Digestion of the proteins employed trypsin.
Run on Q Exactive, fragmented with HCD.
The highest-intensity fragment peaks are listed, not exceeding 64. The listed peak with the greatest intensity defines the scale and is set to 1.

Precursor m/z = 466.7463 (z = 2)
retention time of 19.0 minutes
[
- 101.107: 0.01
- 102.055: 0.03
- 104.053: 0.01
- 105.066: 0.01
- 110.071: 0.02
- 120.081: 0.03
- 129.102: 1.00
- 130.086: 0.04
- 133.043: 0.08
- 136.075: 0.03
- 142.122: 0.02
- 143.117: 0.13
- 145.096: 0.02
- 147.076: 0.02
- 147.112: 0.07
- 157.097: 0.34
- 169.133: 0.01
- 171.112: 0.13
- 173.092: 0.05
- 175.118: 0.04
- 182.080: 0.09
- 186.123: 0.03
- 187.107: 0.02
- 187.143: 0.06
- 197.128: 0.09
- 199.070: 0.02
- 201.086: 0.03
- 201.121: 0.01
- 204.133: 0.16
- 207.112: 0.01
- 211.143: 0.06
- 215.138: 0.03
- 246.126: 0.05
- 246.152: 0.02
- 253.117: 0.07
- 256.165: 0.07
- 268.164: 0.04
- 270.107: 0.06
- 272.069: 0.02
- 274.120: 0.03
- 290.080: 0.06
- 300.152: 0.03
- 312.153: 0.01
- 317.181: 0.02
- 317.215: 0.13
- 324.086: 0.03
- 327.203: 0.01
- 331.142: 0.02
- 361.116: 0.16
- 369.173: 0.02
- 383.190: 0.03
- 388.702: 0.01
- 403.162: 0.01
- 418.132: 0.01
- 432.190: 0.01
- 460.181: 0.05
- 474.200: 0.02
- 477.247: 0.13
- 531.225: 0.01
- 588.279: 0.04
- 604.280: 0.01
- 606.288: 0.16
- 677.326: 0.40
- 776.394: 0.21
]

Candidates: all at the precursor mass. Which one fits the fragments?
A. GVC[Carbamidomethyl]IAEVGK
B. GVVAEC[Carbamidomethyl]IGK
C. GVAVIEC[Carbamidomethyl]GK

Best fit: B
Compare the matched b and y ions: 5 for A, 11 for B and 7 for C.

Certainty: secure
Interpreted peaks:
* 147.11 = y1 +K
* 204.13 = y2 +G
* 317.22 = y3 +I
* 477.25 = y4 +C[Carbamidomethyl]
* 606.29 = y5 +E
* 677.33 = y6 +A
* 776.39 = y7 +V
* 388.70 = y7^2+
* 157.10 = b2 +GV
* 256.17 = b3 +V
* 327.20 = b4 +A
* 130.09 = y1-NH3
* 186.12 = y2-H2O
* 187.11 = y2-NH3
* 588.28 = y5-H2O
* 129.10 = a2
* 143.12 = VA-CO internal
* 171.11 = VA internal
* 173.09 = AE-CO internal
* 201.09 = AE internal
* 246.13 = C[Carbamidomethyl]I-CO internal
* 272.07 = EC[Carbamidomethyl]-H2O internal
* 274.12 = C[Carbamidomethyl]I internal
* 290.08 = EC[Carbamidomethyl] internal
* 300.15 = VAE internal
* 331.14 = C[Carbamidomethyl]IG internal
* 361.12 = AEC[Carbamidomethyl] internal
* 403.16 = EC[Carbamidomethyl]I internal
* 460.18 = VAEC[Carbamidomethyl] internal
* 474.20 = AEC[Carbamidomethyl]I internal
* 101.11 = imm. K
* 102.06 = imm. E
* 133.04 = imm. C(cam)